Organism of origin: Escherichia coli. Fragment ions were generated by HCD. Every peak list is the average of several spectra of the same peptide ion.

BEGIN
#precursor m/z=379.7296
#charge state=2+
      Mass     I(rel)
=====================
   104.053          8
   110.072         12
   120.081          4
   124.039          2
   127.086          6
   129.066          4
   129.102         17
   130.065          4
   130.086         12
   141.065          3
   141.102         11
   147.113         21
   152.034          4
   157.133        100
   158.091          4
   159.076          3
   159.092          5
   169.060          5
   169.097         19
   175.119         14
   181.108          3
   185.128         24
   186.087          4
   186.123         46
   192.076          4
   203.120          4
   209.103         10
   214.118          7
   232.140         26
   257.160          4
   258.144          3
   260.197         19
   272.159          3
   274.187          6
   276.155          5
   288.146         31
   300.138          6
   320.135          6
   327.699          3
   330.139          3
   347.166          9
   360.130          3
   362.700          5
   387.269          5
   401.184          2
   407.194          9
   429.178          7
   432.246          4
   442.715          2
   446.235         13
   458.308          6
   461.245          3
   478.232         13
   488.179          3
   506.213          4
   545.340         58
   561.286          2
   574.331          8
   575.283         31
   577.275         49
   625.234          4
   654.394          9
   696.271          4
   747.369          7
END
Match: NVSAIVR (99%)
Modified residues: none | Theoretical neutral mass: 757.4446 Da | Share of listed intensity explained: 21% | Bonds covered: 5 of 6
Fragment ions:
* 158.091 = y1-NH3
* 175.119 = y1
* 186.123 = a2
* 214.118 = b2
* 257.160 = y2-NH3
* 258.144 = VSA internal
* 272.159 = SAI internal
* 274.187 = y2
* 387.269 = y3
* 458.308 = y4
* 545.340 = y5